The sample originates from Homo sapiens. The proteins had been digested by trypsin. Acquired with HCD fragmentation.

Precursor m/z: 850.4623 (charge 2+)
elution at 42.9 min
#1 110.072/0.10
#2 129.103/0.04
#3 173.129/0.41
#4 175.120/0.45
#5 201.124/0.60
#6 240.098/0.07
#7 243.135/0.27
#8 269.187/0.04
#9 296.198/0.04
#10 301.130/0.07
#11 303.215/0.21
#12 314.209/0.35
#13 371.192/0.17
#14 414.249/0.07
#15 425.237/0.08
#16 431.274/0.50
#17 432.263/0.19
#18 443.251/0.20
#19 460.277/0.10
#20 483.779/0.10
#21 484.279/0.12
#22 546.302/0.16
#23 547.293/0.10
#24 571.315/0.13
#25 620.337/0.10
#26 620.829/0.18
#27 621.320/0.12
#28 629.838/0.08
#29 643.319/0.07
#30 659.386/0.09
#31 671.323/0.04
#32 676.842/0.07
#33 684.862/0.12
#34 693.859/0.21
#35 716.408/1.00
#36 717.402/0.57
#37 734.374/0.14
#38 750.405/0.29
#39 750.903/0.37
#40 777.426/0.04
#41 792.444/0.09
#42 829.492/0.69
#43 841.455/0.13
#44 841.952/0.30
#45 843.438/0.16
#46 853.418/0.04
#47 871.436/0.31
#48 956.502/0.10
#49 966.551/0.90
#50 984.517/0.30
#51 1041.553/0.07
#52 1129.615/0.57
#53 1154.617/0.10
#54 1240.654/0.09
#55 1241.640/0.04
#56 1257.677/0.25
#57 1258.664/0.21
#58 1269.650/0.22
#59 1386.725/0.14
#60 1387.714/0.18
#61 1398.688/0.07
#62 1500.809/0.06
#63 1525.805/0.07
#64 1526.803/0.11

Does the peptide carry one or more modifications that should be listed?
No, nothing to report.

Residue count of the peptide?
It contains 14 residues.

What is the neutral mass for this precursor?
Neutral mass: 1698.910 Da; formula: (m/z − 1.00728) × 2.

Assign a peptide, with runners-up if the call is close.
SLLEQYHLGLDQKR (confidence 99%)

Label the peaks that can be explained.
110.072 (imm H); 173.129 (a2); 175.120 (y1); 201.124 (b2); 243.135 (int LE); 296.198 (b3-H2O); 301.130 (int YH); 303.215 (y2); 314.209 (b3); 371.192 (int LEQ); 414.249 (y3-NH3); 425.237 (b4-H2O); 431.274 (y3); 443.251 (b4); 483.779 (y8²⁺); 484.279 (int LLEQ); 546.302 (y4); 571.315 (b5); 620.337 (y10-H2O²⁺); 620.829 (y10-NH3²⁺); 659.386 (y5); 684.862 (y11-H2O²⁺); 693.859 (y11²⁺); 716.408 (y6); 734.374 (b6); 750.405 (y12²⁺); 750.903 (y12²⁺ 13C); 829.492 (y7); 841.455 (precursor-H2O²⁺); 841.952 (precursor-NH3²⁺); 843.438 (a7); 853.418 (b7-H2O); 871.436 (b7); 966.551 (y8); 984.517 (b8); 1129.615 (y9); 1154.617 (b10); 1240.654 (y10-NH3); 1257.677 (y10); 1269.650 (b11); 1386.725 (y11); 1525.805 (b13); 1526.803 (b13 13C)